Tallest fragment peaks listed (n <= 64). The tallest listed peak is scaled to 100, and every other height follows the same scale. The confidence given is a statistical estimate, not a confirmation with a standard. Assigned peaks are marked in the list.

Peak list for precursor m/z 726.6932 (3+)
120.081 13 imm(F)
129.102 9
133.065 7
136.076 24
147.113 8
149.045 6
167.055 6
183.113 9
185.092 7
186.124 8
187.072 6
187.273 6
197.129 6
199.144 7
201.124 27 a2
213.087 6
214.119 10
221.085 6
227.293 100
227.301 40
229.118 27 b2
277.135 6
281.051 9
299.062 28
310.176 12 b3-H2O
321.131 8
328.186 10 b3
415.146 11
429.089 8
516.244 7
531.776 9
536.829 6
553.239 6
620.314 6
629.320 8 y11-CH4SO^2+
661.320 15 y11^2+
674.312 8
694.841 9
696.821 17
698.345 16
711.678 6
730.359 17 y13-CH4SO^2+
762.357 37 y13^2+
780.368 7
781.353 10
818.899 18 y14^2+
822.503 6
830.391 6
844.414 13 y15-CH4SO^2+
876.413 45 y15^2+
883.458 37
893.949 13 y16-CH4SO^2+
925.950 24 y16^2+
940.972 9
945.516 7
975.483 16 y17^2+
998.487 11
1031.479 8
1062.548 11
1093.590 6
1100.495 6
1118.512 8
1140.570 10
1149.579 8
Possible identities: {"EVVVDLAMPM(+15.99)ADGREFNLR": 0.90}
Mods: oxidation on M10 | Elemental formula: C93H152N26O30S2 | Calculated monoisotopic mass: 2177.0609 Da | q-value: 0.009 | Protein: Prostacyclin synthase (PTGIS, Q16647) | Species: Homo sapiens | Precursor neutral mass: 2177.058 Da | Order not fixed by the main ion series: E1-V2, A7-M8, P9-R19

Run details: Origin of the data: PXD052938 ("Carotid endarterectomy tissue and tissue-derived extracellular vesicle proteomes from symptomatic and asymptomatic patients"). Taxonomy: Homo sapiens. The proteins were cleaved with trypsin. The peptide ions were fragmented by HCD; the mass spectrometer was Orbitrap Exploris 480.